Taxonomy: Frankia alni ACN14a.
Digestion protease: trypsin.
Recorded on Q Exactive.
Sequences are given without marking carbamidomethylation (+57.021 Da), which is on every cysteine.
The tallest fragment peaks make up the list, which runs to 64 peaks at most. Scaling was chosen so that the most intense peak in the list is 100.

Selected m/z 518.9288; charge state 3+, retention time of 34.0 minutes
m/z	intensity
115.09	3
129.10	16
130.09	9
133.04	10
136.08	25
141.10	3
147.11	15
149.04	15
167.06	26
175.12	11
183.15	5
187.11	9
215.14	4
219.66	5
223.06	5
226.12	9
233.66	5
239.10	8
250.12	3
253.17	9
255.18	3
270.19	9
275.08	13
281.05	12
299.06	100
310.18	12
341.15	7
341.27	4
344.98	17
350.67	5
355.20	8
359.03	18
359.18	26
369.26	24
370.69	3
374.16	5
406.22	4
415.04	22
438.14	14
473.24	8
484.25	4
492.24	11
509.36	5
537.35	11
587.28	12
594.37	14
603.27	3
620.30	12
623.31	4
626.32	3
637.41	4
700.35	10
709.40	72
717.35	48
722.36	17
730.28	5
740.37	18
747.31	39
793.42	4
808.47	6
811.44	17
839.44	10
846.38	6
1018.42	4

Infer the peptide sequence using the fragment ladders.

Precursor (3+) at m/z 518.9288: neutral mass 1553.765 Da.

We read the y series from the C-terminus, starting from water plus a proton (19.018):
y1 147.11: +128.09 = K
y2 310.18: +163.07 = Y
y3 473.24: +163.06 = Y
y4 587.28: +114.04 = N
y5 747.31: +160.03 = C(+57.02)
y6 846.38: +99.07 = V
y8 1018.42: +172.04 = a gap that fits D + G (order open)
Whole peptide (MH+) minus the last y ion: 536.35 = an unread stretch

The b-ion series, read from the N-terminus, with a start of 1.007 (one proton):
b2 270.19: +269.18 = a gap that fits L/I + R (order open)
b3 369.26: +99.07 = V
b5 537.35: +168.09 = a gap that fits A + P (order open)
b6 594.37: +57.02 = G
b7 709.40: +115.03 = D
b8 808.47: +99.07 = V

Reading, N- to C-terminus: [gap 269.18]V[gap 168.09]GDVCNYYK (unresolved stretches are given as masses).

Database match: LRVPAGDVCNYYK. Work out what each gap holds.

269.18 = LR (calculated 269.185)
168.09 = PA (calculated 168.090)
The peptide's calculated mass is 1553.766 Da.

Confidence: 99%
Ions assigned:
709.40: b7
747.31: y5
136.08: imm Y
369.26: b3
129.10: y1-H2O
147.11: y1
594.37: b6
438.14: CNY internal
310.18: y2
587.28: y4
537.35: b5
133.04: imm C(cam)
226.12: PAG internal
253.17: b2-NH3
130.09: y1-NH3
270.19: b2
355.20: b7++
473.24: y3
341.15: PAGD internal
808.47: b8
846.38: y6
374.16: y5++
233.66: b4++
730.28: y5-NH3
1018.42: y8
341.27: a3
623.31: b11++